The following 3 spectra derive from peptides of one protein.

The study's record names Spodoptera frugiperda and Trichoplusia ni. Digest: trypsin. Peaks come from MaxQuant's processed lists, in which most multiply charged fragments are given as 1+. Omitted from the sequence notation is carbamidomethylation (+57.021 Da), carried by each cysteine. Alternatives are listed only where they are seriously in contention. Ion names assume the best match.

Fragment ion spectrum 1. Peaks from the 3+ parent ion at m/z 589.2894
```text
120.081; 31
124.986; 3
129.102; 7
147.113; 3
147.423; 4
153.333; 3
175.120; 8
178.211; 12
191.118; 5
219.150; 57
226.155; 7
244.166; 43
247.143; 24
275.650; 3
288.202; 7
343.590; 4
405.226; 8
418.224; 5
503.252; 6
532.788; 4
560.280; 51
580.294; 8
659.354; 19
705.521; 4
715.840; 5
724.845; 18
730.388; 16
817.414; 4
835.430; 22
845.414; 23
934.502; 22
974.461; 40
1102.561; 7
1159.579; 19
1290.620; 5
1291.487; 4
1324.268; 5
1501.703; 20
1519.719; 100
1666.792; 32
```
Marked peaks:
- 175.12: y(1)+
- 503.25: y(4)+
- 560.28: y(5)+
- 659.35: y(6)+
- 730.39: y(7)+
- 845.41: y(8)+
- 974.46: y(9)+
- 1102.56: y(10)+
- 1159.58: y(11)+
- 580.29: y(11)++
- 1290.62: y(12)+
- 724.85: y(14)++
- 1519.72: y(15)+
- 1666.79: y(16)+
- 247.14: b(2)+
- 715.84: y(14)-H2O++
- 1501.70: y(15)-H2O+
- 219.15: a(2)+
- 120.08: immonium F
First choice: VFAGTMGKEDAVGNVDR - 99%

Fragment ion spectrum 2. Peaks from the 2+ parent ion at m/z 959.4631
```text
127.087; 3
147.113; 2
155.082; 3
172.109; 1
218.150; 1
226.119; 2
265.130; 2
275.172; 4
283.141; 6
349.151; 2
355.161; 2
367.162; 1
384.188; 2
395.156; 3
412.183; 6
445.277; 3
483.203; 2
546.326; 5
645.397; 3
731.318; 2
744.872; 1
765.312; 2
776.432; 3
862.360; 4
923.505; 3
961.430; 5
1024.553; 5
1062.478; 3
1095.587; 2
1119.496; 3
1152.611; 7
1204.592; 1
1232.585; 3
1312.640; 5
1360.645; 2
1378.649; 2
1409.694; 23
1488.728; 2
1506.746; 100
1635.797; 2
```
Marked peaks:
- 147.11: y(1)+
- 218.15: y(2)+
- 275.17: y(3)+
- 445.28: y(5)+
- 546.33: y(6)+
- 645.40: y(7)+
- 776.43: y(8)+
- 923.51: y(9)+
- 1024.55: y(10)+
- 1095.59: y(11)+
- 1152.61: y(12)+
- 1312.64: y(13)+
- 1409.69: y(14)+
- 1506.75: y(15)+
- 1635.80: y(16)+
- 155.08: b(2)+
- 283.14: b(3)+
- 412.18: b(4)+
- 1488.73: y(15)-H2O+
- 744.87: y(15)-H2O++
- 265.13: b(3)-H2O+
- 395.16: b(4)-NH3+
- 127.09: a(2)+
- 384.19: a(4)+
- 226.12: int(PQ)
- 355.16: int(PQE)
- 483.20: int(PPCGA)
First choice: GPQEPPCGATFMVTGLGAK - 99%

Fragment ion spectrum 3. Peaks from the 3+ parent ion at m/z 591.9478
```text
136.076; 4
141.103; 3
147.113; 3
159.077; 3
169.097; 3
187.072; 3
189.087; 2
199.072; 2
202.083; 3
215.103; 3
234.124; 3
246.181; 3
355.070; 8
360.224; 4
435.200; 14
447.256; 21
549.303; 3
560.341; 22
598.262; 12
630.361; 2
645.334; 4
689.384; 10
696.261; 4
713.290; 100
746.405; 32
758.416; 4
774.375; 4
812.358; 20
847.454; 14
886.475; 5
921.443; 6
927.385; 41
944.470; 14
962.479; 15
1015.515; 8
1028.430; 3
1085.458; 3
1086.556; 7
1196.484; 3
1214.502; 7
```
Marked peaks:
- 147.11: y(1)+
- 246.18: y(2)+
- 360.22: y(3)+
- 447.26: y(4)+
- 560.34: y(5)+
- 689.38: y(6)+
- 746.41: y(7)+
- 847.45: y(8)+
- 962.48: y(9)+
- 435.20: b(3)+
- 598.26: b(4)+
- 713.29: b(5)+
- 812.36: b(6)+
- 927.39: b(7)+
- 1028.43: b(8)+
- 1085.46: b(9)+
- 1214.50: b(10)+
- 944.47: y(9)-H2O+
- 696.26: b(5)-NH3+
- 1196.48: b(10)-H2O+
- 159.08: int(TG)
- 187.07: int(GE)
- 202.08: int(SN)
- 215.10: int(DV)
- 136.08: immonium Y
First choice: RYDYDVDTGEISNVK - 99%

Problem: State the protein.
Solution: Regucalcin (LOC113500261, A0A7E5W7X7, Trichoplusia ni).

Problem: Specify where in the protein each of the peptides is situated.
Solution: VFAGTMGKEDAVGNVDR (141-157), RYDYDVDTGEISNVK (204-218), GPQEPPCGATFMVTGLGAK (298-316).

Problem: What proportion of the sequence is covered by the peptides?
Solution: Of the 325 residues in the protein, the peptides cover 51, or 16%.